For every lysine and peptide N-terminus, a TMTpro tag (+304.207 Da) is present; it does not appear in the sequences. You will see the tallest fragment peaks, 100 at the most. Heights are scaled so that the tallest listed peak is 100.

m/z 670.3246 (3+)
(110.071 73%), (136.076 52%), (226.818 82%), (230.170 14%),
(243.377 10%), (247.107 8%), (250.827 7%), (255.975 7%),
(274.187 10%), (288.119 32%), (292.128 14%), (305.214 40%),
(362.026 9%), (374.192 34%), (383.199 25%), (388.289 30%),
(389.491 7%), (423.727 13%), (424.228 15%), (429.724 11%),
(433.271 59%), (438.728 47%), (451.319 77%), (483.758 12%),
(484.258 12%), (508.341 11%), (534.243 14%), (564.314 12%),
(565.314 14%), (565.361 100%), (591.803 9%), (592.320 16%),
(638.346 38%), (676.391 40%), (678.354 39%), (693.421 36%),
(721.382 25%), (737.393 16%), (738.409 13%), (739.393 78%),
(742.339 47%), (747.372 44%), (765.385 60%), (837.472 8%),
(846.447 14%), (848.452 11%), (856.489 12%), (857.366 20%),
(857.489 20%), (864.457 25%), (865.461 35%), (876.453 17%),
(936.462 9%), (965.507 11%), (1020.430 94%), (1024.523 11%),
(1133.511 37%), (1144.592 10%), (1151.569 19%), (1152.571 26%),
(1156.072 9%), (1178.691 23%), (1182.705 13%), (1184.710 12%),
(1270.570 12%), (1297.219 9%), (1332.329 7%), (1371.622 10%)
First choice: EGFTHIYDAHNNMR
Estimated confidence: 0.99
PTMs: only the fixed ones; Chemical formula: C81[13C]7H130N24[15N]2O26S; Monoisotopic mass: 2007.9546 Da; Intensity explained: 35%; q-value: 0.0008; Order taken from the database: E1-F3, A9-H10, N11-R14
Fragment matches:
110.071 imm H
136.076 imm Y
305.214 tag ion
429.724 b5-H2O²⁺
438.728 b5²⁺
534.243 y4
638.346 b3
721.382 b4-H2O
739.393 b4
742.339 y6
848.452 a5
857.366 y7
876.453 b5
1020.430 y8
1133.511 y9
1270.570 y10
1371.622 y11
Likely co-fragmented peptide: QMNSVTGEYQNK (3+), giving y1 451.319, b2 564.314, y2 565.361, b3 678.354, y3 693.421, b4 765.385, b5 864.457, b6 965.507, b8 1151.569

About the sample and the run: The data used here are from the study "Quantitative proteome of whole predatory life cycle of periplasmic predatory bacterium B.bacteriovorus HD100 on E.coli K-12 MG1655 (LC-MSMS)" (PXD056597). Sample origin: Bdellovibrio bacteriovorus HD100. Enzyme used for proteolysis: trypsin. Spectrometer: Orbitrap Fusion Lumos.